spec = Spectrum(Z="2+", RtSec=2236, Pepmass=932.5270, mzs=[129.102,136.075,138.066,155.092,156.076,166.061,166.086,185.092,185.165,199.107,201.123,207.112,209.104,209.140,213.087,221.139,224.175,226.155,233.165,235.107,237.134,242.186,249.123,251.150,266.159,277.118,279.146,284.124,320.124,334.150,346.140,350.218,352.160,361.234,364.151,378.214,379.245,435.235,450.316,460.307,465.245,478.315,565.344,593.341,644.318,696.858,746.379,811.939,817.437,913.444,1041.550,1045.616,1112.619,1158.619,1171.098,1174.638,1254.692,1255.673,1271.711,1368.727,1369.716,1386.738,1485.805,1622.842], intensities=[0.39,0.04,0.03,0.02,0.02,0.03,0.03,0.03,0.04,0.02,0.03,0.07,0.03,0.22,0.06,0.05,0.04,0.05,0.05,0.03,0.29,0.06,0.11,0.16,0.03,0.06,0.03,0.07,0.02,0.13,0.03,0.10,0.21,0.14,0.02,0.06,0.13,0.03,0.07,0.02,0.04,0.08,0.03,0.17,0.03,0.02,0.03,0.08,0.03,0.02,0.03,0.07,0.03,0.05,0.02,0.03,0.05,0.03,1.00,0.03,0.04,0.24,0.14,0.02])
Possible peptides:
  KLHVDPENFRLLGNVL (good)
Modified residues: none
Formula: C85H138N24O23
Precursor mass error: +1.5 ppm
Share of listed intensity explained: 66%
Backbone bonds with an ion: 6 of 15
Marked peaks:
ion	m/z
y9+	1045.616
y11+	1271.711
y12+	1386.738
y13+	1485.805
y14++	811.939
b2+	242.186
b3+	379.245
b4+	478.315
b5+	593.341
b14++	817.437
y11-NH3+	1254.692
y12-H2O+	1368.727
y12-NH3+	1369.716
b2-H2O+	224.175
b3-H2O+	361.234
b4-H2O+	460.307
a4+	450.316
a5+	565.344
int. DP-CO	185.092
int. HV-CO	209.140
int. DP	213.087
int. HV	237.134
int. LH	251.150
int. LHV	350.218
int. HVD	352.160
int. LHVD	465.245
int. PENFR	644.318

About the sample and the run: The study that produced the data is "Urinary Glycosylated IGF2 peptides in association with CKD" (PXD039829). The sample was prepared from Homo sapiens. Experimental condition: material: urine; method: CE-MS/MS, Orbitrap Velos, positive mode, HCD. These are peptides measured without any protease digest.